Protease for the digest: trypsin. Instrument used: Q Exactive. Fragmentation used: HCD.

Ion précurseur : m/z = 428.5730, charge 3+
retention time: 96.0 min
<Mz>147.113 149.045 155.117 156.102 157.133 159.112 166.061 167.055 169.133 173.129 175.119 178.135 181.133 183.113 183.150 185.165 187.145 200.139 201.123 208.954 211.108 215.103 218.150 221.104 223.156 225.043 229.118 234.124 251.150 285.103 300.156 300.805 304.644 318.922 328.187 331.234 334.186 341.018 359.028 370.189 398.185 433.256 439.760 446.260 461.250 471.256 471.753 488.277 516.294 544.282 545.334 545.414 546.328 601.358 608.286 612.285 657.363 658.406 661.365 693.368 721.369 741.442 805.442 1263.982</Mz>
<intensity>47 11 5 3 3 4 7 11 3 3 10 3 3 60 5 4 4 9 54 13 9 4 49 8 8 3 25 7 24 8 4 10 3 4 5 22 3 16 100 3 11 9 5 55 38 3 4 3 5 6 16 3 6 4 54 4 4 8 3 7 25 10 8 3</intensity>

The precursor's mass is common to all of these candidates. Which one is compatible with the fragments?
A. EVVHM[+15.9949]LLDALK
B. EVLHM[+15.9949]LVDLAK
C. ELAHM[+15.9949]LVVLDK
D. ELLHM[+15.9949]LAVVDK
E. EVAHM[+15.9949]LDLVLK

Candidate B, EVLHM[+15.9949]LVDLAK.

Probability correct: 99%
Peak identities: 147.113 [y1+] | 218.150 [y2+] | 331.234 [y3+] | 446.260 [y4+] | 545.334 [y5+] | 658.406 [y6+] | 805.442 [y7+] | 471.753 [y8++] | 229.118 [b2+] | 370.189 [b6++] | 200.139 [y2-H2O+] | 439.760 [y8-CH4SO++] | 211.108 [b2-H2O+] | 461.250 [b4-H2O+] | 608.286 [b5-H2O+] | 304.644 [b5-H2O++] | 721.369 [b6-H2O+] | 201.123 [a2+] | 215.103 [int. VD] | 223.156 [int. LH-CO] | 251.150 [int. LH] | 285.103 [int. HM[+15.9949]] | 300.156 [int. DLA] | 328.187 [int. LVD] | 398.185 [int. LHM[+15.9949]]